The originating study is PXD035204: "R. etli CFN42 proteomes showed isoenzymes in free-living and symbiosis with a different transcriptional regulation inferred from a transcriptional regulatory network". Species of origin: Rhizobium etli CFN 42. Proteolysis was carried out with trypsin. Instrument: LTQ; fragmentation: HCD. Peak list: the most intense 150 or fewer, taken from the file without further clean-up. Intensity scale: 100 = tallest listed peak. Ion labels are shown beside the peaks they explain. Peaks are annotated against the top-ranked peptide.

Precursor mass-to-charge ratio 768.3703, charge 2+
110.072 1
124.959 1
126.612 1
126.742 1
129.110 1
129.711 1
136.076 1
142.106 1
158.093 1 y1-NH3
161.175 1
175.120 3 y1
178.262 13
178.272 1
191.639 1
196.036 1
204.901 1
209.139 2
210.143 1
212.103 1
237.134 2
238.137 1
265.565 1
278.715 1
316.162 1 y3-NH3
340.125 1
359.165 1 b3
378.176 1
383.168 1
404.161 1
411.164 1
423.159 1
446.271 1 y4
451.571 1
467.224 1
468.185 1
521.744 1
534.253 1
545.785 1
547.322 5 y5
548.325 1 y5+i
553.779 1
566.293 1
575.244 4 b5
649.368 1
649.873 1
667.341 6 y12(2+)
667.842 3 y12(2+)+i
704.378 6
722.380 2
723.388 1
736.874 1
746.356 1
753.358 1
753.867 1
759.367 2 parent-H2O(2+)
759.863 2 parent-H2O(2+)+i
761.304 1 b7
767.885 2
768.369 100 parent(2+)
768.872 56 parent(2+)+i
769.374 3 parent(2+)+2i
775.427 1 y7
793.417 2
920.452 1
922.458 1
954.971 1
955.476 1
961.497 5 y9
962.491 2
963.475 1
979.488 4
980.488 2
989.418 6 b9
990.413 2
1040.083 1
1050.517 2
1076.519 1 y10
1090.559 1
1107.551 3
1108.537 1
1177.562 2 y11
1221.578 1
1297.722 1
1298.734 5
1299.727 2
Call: SDRTDGEIDTLSAR
Match probability: 99%
Molecular formula: C60H102N20O27
Bonds covered: 8 of 13
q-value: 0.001
From protein: ATP-dependent DNA helicase protein (mgpS, Q2K320)
Species: Rhizobium etli
Measured neutral mass: 1534.726 Da
Stretches of unproven order: S1-D2, G6-E7, I8-D9, L11-A13
Likely interfering peptide: GAAGGNGAGEAGVVYER [z=2] - 467.224: y3, 566.293: y4, 722.380: y6, 793.417: y7, 922.458: y8, 979.488: y9, 1050.517: y10, 1221.578: y12